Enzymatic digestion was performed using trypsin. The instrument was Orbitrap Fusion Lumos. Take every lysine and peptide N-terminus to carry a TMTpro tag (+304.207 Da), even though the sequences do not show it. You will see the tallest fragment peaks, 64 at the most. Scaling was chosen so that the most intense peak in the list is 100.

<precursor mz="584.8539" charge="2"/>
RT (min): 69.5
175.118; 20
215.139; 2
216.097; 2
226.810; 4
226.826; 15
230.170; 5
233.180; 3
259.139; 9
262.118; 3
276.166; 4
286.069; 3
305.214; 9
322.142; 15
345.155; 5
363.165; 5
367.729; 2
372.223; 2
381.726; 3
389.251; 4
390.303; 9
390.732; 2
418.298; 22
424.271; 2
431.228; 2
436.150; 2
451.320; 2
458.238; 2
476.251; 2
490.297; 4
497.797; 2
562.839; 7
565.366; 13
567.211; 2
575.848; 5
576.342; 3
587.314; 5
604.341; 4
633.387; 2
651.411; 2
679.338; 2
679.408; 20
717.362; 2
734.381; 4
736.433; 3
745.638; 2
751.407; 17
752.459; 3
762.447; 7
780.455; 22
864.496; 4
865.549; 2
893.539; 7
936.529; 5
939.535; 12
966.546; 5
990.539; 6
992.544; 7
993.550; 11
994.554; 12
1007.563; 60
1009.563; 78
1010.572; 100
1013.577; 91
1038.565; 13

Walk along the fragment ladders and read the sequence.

Neutral mass 1167.693 Da (precursor m/z 584.8539, 2+).

y ladder (C-terminus first), start = water + proton (19.018):
y1 175.118: +156.100 = R
y2 276.166: +101.048 = T
y3 389.251: +113.085 = L/I
y4 490.297: +101.046 = T
y5 604.341: +114.044 = N
y6 751.407: +147.066 = F
The last y ion falls 417.29 short of MH+, which corresponds to L/I with the terminal +304.21

b ions, from the N-terminus, starting at a proton (1.007):
b1 418.298: +417.291 = L/I with the terminal +304.21
b2 565.366: +147.068 = F
b3 679.408: +114.042 = N
b4 780.455: +101.047 = T
b5 893.539: +113.084 = L/I
How far from the last b ion to MH+ minus water? 257.15 = possibly R + T

For the matched peptide, IFNTLTR, the calculated mass is 1167.694 Da. The mass differences alone cannot distinguish L from I.

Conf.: 0.99
Fragment assignments: y1 at 175.118, y2 at 276.166, y3 at 389.251, y4 at 490.297, y5 at 604.341, y6 at 751.407, b1 at 418.298, b2 at 565.366, b3 at 679.408, b4 at 780.455, b5 at 893.539, y2-NH3 at 259.139, y3-NH3 at 372.223, y5-NH3 at 587.314, y6-NH3 at 734.381, b4-H2O at 762.447, a1 at 390.303, a3 at 651.411, a4 at 752.459, a5 at 865.549, prec-H2O(2+) at 575.848, prec-NH3(2+) at 576.342, FNT-H2O internal at 345.155, FNT internal at 363.165, FNTL internal at 476.251, cleaved tag at 305.214